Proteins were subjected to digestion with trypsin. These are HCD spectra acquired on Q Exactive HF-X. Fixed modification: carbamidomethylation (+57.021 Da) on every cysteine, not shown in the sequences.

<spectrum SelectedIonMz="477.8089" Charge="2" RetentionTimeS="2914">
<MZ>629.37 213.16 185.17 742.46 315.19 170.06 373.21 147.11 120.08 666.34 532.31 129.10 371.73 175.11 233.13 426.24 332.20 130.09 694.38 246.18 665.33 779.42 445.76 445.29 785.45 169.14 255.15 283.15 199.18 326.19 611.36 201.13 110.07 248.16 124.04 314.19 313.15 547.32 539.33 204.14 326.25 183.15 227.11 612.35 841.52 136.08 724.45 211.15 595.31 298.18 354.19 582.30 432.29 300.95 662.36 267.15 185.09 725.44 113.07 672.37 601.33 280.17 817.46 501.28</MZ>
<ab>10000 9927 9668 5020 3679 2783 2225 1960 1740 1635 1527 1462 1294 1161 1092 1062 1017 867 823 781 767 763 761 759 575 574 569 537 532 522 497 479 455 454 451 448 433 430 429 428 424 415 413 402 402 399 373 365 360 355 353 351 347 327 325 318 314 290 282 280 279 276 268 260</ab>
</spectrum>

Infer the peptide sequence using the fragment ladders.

In neutral form, the 2+ precursor at m/z 477.8089 has a mass of 953.603 Da.

y-ion series, C-terminus onward, starting at 19.018 (water plus a proton):
y1 147.11: +128.09 = K
y2 204.14: +57.03 = G
y3 332.20: +128.06 = Q
y4 445.29: +113.09 = L/I
y5 532.31: +87.02 = S
y6 629.37: +97.06 = P
y7 742.46: +113.09 = L/I
y8 841.52: +99.06 = V
Taking the last y ion from MH+ leaves 113.09 = L/I

b series from the N-terminal end, starting value H+ (1.007):
b2 213.16: +212.15 = a gap (could be L/I + V, in either order)
b3 326.25: +113.09 = L/I

Peptide matched to the spectrum: LVLPSLQGK, computed mass 953.591 Da. Telling L from I takes more than these masses.

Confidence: high, 99%
Fragment ions:
ion	m/z
y1-H2O+	129.10
y1-NH3+	130.09
y1+	147.11
internal LP-CO	183.15
internal PS	185.09
a2+	185.17
internal SL	201.13
y2+	204.14
internal LP	211.15
b2+	213.16
internal LPS-H2O	280.17
internal LPS	298.18
y3-H2O+	314.19
y6++	315.19
b3+	326.25
y3+	332.20
y7++	371.73
internal PSLQ	426.24
y4+	445.29
y5+	532.31
y6-H2O+	611.36
y6-NH3+	612.35
y6+	629.37
y7-H2O+	724.45
y7+	742.46
y8+	841.52